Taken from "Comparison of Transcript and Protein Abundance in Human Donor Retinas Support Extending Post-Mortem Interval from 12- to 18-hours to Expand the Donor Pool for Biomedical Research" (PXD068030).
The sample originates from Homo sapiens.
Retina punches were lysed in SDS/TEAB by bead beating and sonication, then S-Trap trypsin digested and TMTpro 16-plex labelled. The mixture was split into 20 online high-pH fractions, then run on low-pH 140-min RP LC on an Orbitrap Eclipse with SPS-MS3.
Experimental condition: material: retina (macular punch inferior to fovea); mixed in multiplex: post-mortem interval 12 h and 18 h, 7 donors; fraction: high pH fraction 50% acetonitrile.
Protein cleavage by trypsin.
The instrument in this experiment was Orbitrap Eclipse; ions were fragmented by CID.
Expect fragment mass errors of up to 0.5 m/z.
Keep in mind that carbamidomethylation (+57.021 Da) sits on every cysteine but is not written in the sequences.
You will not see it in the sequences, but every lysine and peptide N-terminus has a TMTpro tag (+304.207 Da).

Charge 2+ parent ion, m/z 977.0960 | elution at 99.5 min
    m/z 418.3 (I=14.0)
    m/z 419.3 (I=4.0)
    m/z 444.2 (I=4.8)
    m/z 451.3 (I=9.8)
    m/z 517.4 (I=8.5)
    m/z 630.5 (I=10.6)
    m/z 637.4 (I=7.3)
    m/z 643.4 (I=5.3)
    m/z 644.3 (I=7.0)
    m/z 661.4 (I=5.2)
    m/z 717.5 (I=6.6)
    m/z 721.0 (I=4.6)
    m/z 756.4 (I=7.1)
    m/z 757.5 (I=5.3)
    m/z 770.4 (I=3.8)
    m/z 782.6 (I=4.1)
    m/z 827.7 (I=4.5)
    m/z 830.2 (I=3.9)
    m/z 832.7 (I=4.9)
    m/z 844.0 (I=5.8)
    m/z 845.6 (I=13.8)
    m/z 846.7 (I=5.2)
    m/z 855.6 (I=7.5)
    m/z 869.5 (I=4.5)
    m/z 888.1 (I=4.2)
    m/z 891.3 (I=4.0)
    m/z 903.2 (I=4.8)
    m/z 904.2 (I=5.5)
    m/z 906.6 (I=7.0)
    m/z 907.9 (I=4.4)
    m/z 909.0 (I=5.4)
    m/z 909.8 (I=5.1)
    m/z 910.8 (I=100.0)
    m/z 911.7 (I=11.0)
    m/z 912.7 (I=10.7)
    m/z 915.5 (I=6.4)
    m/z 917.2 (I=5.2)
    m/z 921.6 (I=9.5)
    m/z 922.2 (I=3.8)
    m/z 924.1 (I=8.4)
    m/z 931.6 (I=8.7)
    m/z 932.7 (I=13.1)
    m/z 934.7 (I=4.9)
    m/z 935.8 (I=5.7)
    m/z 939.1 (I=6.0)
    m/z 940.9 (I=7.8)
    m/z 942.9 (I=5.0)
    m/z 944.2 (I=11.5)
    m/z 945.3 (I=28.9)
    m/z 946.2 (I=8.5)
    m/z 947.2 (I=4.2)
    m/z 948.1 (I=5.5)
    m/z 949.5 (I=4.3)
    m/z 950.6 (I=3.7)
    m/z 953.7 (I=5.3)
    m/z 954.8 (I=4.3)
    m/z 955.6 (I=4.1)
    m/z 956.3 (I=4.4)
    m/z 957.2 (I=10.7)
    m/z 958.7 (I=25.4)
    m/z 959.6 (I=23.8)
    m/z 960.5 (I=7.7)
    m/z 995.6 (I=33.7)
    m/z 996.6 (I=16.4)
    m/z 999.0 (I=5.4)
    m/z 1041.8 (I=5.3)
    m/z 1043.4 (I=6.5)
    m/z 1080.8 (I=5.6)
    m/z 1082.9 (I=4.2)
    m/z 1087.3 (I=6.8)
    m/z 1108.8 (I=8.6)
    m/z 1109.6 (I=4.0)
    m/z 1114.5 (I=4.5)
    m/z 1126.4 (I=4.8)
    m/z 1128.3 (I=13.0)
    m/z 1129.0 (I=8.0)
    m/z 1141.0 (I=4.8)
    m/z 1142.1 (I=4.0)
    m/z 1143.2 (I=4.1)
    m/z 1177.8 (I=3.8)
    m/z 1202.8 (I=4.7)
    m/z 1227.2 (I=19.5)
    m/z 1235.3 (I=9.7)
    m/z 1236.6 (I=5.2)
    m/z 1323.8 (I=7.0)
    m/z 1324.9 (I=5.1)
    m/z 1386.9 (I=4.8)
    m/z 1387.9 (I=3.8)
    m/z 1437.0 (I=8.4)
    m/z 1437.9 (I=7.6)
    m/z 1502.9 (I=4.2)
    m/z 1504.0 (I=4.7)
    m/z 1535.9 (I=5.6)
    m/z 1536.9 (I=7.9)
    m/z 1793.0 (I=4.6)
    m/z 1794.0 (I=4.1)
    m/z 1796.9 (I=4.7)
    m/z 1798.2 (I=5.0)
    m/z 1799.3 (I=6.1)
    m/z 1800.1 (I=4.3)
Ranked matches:
#1 LVLSQLPNFWK (near certain, 99%)
Modified residues: only the fixed ones
Cleavages seen: 8 of 10
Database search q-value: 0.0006
Taxon: Homo sapiens
Residues whose order the peaks leave open: P7-F9
What each peak is: 995.6 (y5); 958.7 (b6); 996.6 (y5 iso1); 418.3 (b1); 845.6 (b5); 630.5 (b3); 451.3 (y1); 1108.8 (y6); 517.4 (b2); 1437.0 (y9); 1437.9 (y9 iso1); 637.4 (y2); 1323.8 (y8); 717.5 (b4); 1535.9 (y10); 846.7 (b5 iso1); 1324.9 (y8 iso1); 1504.0 (b10 iso1); 1502.9 (b10); 419.3 (b1 iso1); 1109.6 (y6 iso1)